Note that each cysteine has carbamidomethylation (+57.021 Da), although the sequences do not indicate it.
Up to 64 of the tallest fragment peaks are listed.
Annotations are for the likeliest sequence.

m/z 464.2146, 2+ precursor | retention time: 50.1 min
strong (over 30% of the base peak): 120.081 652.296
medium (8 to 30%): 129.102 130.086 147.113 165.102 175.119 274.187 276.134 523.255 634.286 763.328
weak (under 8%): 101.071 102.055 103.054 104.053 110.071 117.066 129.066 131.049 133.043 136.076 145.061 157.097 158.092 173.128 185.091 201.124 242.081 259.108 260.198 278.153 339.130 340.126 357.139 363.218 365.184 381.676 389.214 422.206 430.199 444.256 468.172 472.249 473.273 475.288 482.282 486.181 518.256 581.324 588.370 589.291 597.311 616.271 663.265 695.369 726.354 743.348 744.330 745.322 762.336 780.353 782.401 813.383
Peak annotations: 147.11 = y1+, 278.15 = y2+, 365.18 = y3+, 422.21 = y4+, 523.26 = y5+, 652.30 = y6+, 780.35 = y7+, 276.13 = b2+, 129.10 = y1-H2O+, 130.09 = y1-NH3+, 634.29 = y6-H2O+, 762.34 = y7-H2O+, 763.33 = y7-NH3+, 381.68 = y7-H2O++, 259.11 = b2-NH3+, 117.07 = int GS-CO, 145.06 = int GS, 101.07 = immonium Q, 102.06 = immonium E, 104.05 = immonium M, 120.08 = immonium F
Top candidate: FQETGSMK, 99%
PTMs: none
Molecular formula: C39H62N10O14S
Theoretical neutral mass: 926.4168 Da
Backbone bonds with an ion: 7 of 7
Protein match: Very large A-kinase anchor protein (CRYBG3, Q68DQ2)
Observed mass: 926.415 Da

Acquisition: Derived from Homo sapiens. Recorded for this sample: material: cell line; strain: PEO4. The peptides come from proteins digested with trypsin. The technique used to fragment the peptides was HCD.